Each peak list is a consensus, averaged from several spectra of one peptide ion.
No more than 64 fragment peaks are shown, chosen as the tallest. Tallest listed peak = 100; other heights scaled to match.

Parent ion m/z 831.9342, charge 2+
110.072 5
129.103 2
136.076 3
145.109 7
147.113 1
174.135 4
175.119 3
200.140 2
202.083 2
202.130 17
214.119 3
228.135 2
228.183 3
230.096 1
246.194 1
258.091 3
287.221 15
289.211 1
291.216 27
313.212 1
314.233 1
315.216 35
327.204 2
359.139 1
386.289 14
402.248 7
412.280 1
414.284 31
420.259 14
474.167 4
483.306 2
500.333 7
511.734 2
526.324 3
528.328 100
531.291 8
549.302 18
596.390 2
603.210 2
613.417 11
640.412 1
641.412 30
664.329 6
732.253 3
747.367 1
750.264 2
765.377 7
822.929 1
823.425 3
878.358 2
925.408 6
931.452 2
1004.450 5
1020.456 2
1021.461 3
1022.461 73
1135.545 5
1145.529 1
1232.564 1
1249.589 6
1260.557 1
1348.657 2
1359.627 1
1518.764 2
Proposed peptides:
  [iTRAQ4plex]-GLVNIPC[Carbamidomethyl]TDEEK[iTRAQ4plex]	0.99
Calculated mass: 1661.8538 Da; Intensity explained: 91%; Species: Plasmodium falciparum
Peak annotations:
110.072 5 ?
129.103 2 ?
136.076 3 ?
145.109 7 cleaved tag
147.113 1 ?
174.135 4 a1
175.119 3 ?
200.140 2 int. NI-CO
202.083 2 ?
202.130 17 b1
214.119 3 int. VN
228.135 2 int. NI
228.183 3 ?
230.096 1 int. PC[Carbamidomethyl]-CO
246.194 1 ?
258.091 3 int. PC[Carbamidomethyl]
287.221 15 a2
289.211 1 ?
291.216 27 y1
313.212 1 ?
314.233 1 ?
315.216 35 b2
327.204 2 int. LVN
359.139 1 int. PC[Carbamidomethyl]T
386.289 14 a3
402.248 7 y2-H2O
412.280 1 ?
414.284 31 b3
420.259 14 y2
474.167 4 int. PC[Carbamidomethyl]TD
483.306 2 ?
500.333 7 a4
511.734 2 y7(2+)
526.324 3 ?
528.328 100 b4
531.291 8 y3-H2O
549.302 18 y3
596.390 2 ?
603.210 2 int. PC[Carbamidomethyl]TDE
613.417 11 a5
640.412 1 ?
641.412 30 b5
664.329 6 y4
732.253 3 int. PC[Carbamidomethyl]TDEE
747.367 1 y5-H2O
750.264 2 ?
765.377 7 y5
822.929 1 parent-H2O(2+)
823.425 3 parent-NH3(2+)
878.358 2 ?
925.408 6 y6
931.452 2 ?
1004.450 5 y7-H2O
1020.456 2 ?
1021.461 3 ?
1022.461 73 y7
1135.545 5 y8
1145.529 1 ?
1232.564 1 y9-NH3
1249.589 6 y9
1260.557 1 ?
1348.657 2 y10
1359.627 1 ?
1518.764 2 ?

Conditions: Sample: Plasmodium falciparum. Fragmentation was done with HCD.